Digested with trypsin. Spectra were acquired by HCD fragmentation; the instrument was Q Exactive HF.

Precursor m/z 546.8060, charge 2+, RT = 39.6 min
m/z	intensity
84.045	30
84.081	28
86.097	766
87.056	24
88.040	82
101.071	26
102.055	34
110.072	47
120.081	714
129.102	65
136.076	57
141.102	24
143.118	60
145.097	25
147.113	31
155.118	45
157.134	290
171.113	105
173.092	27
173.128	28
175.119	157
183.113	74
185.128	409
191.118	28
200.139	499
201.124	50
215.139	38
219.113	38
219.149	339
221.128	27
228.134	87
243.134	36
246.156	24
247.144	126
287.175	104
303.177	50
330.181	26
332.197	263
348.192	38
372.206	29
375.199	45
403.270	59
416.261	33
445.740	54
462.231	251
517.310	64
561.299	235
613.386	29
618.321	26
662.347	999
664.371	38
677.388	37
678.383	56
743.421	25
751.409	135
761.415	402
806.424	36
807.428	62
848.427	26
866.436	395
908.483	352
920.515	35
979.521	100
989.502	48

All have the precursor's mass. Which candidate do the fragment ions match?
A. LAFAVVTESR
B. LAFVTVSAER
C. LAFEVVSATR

Best fit: B
Totals of matched b and y ions: 6 for A, 10 for B and 6 for C.

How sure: 99%
What each peak is: 84.05 -> immonium E-H2O | 86.10 -> immonium L/I | 102.06 -> immonium E | 120.08 -> immonium F | 157.13 -> a2+ | 173.13 -> VT-CO internal | 175.12 -> y1+ | 183.11 -> VT-H2O internal | 185.13 -> b2+ | 191.12 -> AF-CO internal | 201.12 -> VT internal | 219.11 -> AF internal | 219.15 -> FV-CO internal | 247.14 -> FV internal | 330.18 -> FVT-H2O internal | 332.20 -> b3+ | 348.19 -> FVT internal | 372.21 -> y7-H2O++ | 375.20 -> y3+ | 445.74 -> y8-H2O++ | 462.23 -> y4+ | 561.30 -> y5+ | 662.35 -> y6+ | 761.42 -> y7+ | 908.48 -> y8+ | 979.52 -> y9+